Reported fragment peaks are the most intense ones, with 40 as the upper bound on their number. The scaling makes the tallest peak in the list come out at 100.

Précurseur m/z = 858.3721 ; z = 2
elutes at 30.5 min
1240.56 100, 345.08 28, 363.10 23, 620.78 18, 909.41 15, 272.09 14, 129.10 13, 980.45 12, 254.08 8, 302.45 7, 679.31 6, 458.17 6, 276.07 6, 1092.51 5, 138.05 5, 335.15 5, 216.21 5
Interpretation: DC[Carbamidomethyl]SLPYATESKEC[Carbamidomethyl]R
Chance of being right: 99%
PTMs: carbamidomethylation on C2 and carbamidomethylation on C13; Chemical formula: C69H110N20O27S2; Explained intensity: 79%; Protein match: Fibulin-1 (FBLN1, P23142); Organism: Homo sapiens; Order not fixed by the main ion series: D1-C2, P5-Y6, T8-E9, S10-E12, C13-R14
Interpreted peaks: 276.07: b2 | 335.15: y2 | 345.08: b3-H2O | 363.10: b3 | 458.17: b4-H2O | 620.78: y10++ | 679.31: y5 | 909.41: y7 | 980.45: y8 | 1240.56: y10

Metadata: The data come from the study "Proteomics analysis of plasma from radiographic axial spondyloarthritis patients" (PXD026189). The analysed material came from Homo sapiens. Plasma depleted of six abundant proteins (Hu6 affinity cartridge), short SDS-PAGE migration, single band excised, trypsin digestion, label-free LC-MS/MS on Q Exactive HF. Experimental condition: material: depleted plasma; time: baseline; treatment: none (pre-treatment); clinical group: axial spondyloarthritis, non-responder. Protein digestion was performed with trypsin. The peptides were measured on Q Exactive HF.